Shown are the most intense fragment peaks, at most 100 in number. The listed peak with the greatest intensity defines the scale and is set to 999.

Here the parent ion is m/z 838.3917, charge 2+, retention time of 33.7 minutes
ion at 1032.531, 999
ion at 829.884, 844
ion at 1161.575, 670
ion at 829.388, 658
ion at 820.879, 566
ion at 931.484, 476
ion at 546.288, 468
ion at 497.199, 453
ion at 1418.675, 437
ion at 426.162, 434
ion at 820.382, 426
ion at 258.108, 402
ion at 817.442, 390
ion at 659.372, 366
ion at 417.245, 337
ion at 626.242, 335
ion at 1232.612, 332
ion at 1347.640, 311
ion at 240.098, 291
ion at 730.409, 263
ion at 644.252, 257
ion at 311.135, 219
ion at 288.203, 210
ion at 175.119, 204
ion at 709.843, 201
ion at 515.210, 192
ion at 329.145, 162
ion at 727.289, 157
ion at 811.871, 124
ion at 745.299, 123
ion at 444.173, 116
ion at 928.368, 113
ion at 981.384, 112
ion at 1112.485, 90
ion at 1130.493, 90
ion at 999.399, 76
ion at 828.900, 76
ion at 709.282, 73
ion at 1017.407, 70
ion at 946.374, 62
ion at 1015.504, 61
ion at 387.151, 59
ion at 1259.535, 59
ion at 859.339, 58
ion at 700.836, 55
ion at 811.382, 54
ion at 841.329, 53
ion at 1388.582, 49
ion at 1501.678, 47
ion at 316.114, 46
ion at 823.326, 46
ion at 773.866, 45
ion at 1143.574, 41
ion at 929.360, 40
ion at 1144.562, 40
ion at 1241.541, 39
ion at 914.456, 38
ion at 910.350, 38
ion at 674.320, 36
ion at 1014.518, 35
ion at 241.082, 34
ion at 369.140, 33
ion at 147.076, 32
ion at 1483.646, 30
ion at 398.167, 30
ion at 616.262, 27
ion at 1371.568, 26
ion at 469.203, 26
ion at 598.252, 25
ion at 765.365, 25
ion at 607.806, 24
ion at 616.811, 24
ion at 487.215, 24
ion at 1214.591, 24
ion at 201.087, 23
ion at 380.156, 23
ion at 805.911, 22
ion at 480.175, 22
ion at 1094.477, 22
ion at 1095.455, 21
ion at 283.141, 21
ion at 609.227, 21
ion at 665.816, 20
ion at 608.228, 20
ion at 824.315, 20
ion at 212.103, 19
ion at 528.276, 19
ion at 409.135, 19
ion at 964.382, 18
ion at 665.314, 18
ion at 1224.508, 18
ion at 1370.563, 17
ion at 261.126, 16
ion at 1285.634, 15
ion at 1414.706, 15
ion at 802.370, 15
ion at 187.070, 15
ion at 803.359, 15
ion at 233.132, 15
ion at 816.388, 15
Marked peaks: 175.119 (y1 +R); 288.203 (y2 +L); 417.245 (y3 +E); 546.288 (y4 +E); 659.372 (y5 +L); 730.409 (y6 +A); 817.442 (y7 +S); 931.484 (y8 +N); 1032.531 (y9 +T); 1161.575 (y10 +E); 1232.612 (y11 +A); 616.811 (y11^2+); 1347.640 (y12 +D); 674.320 (y12^2+); 1418.675 (y13 +A); 709.843 (y13^2+); 773.866 (y14^2+ +Q); 258.108 (b2 +EQ); 329.145 (b3 +A); 444.173 (b4 +D); 515.210 (b5 +A); 644.252 (b6 +E); 745.299 (b7 +T); 859.339 (b8 +N); 946.374 (b9 +S); 1017.407 (b10 +A); 1130.493 (b11 +L); 1259.535 (b12 +E); 1388.582 (b13 +E); 1501.678 (b14 +L); 528.276 (y4-18); 914.456 (y8-17); 1014.518 (y9-18); 1015.504 (y9-17); 1143.574 (y10-18); 1214.591 (y11-18); 607.806 (y11-18^2+); 665.314 (y12-18^2+); 700.836 (y13-18^2+); 240.098 (b2-18); 241.082 (b2-17); 311.135 (b3-18); 426.162 (b4-18); 497.199 (b5-18); 626.242 (b6-18); 727.289 (b7-18); 841.329 (b8-18); 928.368 (b9-18); 999.399 (b10-18); 1112.485 (b11-18); 1370.563 (b13-18); 1483.646 (b14-18); 487.215 (a5); 829.388 (precursor-18^2+); 829.884 (precursor-17^2+); 187.070 (int(AD)); 201.087 (int(AE)); 316.114 (int(DAE)); 387.151 (int(ADAE)); 665.816 (y12-18^2+ 13C); 1371.568 (b13-18 13C)
Peptide call: EQADAETNSALEELR, very high
Mods: none
Formula: C67H110N20O30
Precursor mass error: -0.5 ppm
Share of listed intensity explained: 84%
Bond coverage: 14 of 14
Neutral mass: 1674.769 Da

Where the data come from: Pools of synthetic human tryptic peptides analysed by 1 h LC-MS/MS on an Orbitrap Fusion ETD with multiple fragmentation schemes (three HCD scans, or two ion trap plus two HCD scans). Conditions of this sample: run type: standard. Fragmentation used: HCD. These are synthetic peptides, not a digest.